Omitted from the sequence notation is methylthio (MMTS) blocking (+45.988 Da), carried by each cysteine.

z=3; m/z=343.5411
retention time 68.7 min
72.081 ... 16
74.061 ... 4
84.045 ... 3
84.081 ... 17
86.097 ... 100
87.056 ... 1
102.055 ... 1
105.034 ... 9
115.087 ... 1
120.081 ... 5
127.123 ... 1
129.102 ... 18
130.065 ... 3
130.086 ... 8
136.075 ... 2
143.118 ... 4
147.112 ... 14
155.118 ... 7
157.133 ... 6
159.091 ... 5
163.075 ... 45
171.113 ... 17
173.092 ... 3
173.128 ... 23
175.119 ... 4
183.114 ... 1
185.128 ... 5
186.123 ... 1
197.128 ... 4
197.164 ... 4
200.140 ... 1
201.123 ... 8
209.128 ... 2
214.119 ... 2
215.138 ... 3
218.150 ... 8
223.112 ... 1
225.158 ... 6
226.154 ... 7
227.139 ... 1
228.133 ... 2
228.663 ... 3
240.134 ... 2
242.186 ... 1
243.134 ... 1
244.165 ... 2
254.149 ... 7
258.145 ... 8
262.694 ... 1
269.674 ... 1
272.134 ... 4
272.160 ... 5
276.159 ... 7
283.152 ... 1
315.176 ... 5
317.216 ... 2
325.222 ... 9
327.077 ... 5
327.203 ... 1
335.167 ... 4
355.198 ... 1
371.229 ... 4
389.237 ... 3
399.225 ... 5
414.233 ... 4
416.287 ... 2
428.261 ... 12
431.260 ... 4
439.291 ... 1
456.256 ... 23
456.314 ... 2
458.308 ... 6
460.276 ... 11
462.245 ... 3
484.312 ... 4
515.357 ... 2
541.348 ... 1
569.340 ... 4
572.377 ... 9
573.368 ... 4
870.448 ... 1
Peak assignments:
147.112 → y_1 +K
74.061 → y_1++
276.159 → y_2 +E
389.237 → y_3 +I
460.276 → y_4 +A
272.134 → b_2 +RD
456.256 → b_4 +AL
569.340 → b_5 +I
129.102 → y_1-H2O
130.086 → y_1-NH3
258.145 → y_2-H2O
371.229 → y_3-H2O
315.176 → a_3
428.261 → a_4
541.348 → a_5
84.045 → E-H2O immonium
84.081 → K-NH3 immonium
86.097 → L/I immonium
102.055 → E immonium
Shortlist:
#1 RDALIAIEK (confident, 99%)
Elemental formula: C45H81N13O14
Monoisotopic mass: 1027.6026 Da
Mass error: -1.1 ppm
Share of listed intensity explained: 45%
Bonds covered: 6 of 8
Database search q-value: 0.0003

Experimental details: The origin of the sample is Saccharomyces cerevisiae. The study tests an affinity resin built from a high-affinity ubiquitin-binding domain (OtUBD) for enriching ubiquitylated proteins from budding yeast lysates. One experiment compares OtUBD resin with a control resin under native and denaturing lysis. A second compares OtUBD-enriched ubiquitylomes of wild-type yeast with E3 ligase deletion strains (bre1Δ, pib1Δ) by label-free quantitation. Recorded for this sample: material: whole cell lysate, affinity pulldown eluate; medium: YPD; time: mid-exponential phase. The proteins underwent trypsin digestion. Recorded on Q Exactive.